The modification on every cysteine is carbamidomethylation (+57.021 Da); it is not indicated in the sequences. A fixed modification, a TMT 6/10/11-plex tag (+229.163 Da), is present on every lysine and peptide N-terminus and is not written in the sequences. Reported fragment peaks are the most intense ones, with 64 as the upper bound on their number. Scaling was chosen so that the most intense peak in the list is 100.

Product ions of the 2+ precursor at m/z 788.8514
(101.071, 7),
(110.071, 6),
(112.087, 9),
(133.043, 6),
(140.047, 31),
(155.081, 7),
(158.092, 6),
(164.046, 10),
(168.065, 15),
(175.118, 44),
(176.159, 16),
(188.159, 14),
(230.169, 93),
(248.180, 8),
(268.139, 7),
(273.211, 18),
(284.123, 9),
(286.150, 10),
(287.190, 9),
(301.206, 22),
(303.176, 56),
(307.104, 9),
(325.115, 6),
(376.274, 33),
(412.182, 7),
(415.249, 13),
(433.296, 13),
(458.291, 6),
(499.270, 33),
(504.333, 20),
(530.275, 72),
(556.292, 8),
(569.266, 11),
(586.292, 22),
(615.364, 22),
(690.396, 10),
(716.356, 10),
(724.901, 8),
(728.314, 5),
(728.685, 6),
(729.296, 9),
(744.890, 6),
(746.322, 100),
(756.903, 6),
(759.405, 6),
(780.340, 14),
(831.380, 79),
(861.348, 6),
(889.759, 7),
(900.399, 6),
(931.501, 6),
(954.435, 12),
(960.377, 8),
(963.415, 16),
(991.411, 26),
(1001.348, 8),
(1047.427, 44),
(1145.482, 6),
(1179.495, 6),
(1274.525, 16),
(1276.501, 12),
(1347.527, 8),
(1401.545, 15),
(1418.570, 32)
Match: ANDWDCPGEQR [0.99]
Monoisotopic mass: 1575.6939 Da
Backbone bonds with an ion: 9 of 10
Organism: Nematostella vectensis
Neutral mass: 1575.688 Da
Annotation: 101.07 (Imm-Q) | 112.09 (Imm-R-NH3) | 133.04 (Imm-C(cam)) | 155.08 (PG internal) | 158.09 (y1-NH3) | 175.12 (y1) | 230.17 (cleaved tag) | 273.21 (a1) | 284.12 (PGE internal) | 286.15 (y2-NH3) | 301.21 (b1) | 303.18 (y2) | 412.18 (PGEQ internal) | 415.25 (b2) | 530.28 (b3) | 569.27 (y5-NH3) | 586.29 (y5) | 716.36 (b4) | 728.31 (y6-H2O) | 729.30 (y6-NH3) | 746.32 (y6) | 780.34 (prec-NH3 2+) | 831.38 (b5) | 861.35 (y7) | 963.42 (a6) | 991.41 (b6) | 1047.43 (y8) | 1145.48 (b8) | 1274.53 (b9) | 1276.50 (y10)

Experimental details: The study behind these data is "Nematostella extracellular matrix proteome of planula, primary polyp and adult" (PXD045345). Organism of origin: Nematostella vectensis. Recorded for this sample: material: decellularized mesoglea (extracellular matrix). Enzyme: trypsin. Spectra from Q Exactive.